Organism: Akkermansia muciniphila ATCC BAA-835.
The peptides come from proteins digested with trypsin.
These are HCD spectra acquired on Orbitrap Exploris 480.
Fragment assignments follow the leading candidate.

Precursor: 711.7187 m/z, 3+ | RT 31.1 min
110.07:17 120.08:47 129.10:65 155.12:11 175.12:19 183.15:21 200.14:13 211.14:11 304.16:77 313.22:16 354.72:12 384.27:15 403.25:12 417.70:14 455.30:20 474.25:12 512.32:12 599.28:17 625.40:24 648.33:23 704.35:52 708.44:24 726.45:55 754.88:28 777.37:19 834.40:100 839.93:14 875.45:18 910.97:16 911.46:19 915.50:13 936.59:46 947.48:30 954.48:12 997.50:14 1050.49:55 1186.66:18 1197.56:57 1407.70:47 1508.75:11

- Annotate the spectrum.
  175.12 is y1, 304.16 is y2, 648.33 is y5, 777.37 is y6, 834.40 is y7, 417.70 is y7(2+), 947.48 is y8, 474.25 is y8(2+), 1050.49 is y9, 1197.56 is y10, 599.28 is y10(2+), 1407.70 is y12, 704.35 is y12(2+), 1508.75 is y13, 754.88 is y13(2+), 839.93 is y15(2+), 875.45 is y16(2+), 910.97 is y17(2+), 200.14 is b2, 313.22 is b3, 384.27 is b4, 455.30 is b5, 512.32 is b6, 625.40 is b7, 726.45 is b8, 936.59 is b10, 1186.66 is b12, 915.50 is b18(2+), 708.44 is b8-H2O, 354.72 is b8-H2O(2+), 403.25 is b9-H2O(2+), 183.15 is PI-CO internal, 211.14 is PI internal, 120.08 is Imm-F, 911.46 is y17(2+) isotope

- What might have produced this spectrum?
  KAIAAGITPIFCIGETKDER
Confidence in the match: high

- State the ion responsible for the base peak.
  The ion y7 accounts for m/z 834.40: the last 7 residues (GETKDER), charge 1+.